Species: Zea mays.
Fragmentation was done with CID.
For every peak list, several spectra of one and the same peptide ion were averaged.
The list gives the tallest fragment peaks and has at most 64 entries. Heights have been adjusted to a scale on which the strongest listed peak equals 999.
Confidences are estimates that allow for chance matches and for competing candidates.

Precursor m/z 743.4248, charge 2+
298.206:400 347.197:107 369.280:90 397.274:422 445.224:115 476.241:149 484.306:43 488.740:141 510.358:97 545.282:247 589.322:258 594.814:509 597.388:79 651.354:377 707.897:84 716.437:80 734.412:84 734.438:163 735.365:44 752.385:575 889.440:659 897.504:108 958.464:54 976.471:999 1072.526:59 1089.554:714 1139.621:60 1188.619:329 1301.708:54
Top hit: ALIVLSHYLETAR
Chance of being right: 99%
Elemental formula: C68H112N18O19
Stretches of unproven order: T11-R13
Fragment ions:
  298.206 b3
  347.197 y3
  369.280 a4
  397.274 b4
  445.224 y7++
  476.241 y4
  488.740 y8++
  510.358 b5
  545.282 y9++
  589.322 y5
  594.814 y10++
  597.388 b6
  651.354 y11++
  707.897 y12++
  716.437 b7-H2O
  734.412 precursor-H2O++
  734.438 b7
  735.365 y6-NH3
  752.385 y6
  889.440 y7
  897.504 b8
  958.464 y8-H2O
  976.471 y8
  1072.526 y9-NH3
  1089.554 y9
  1139.621 b10
  1188.619 y10
  1301.708 y11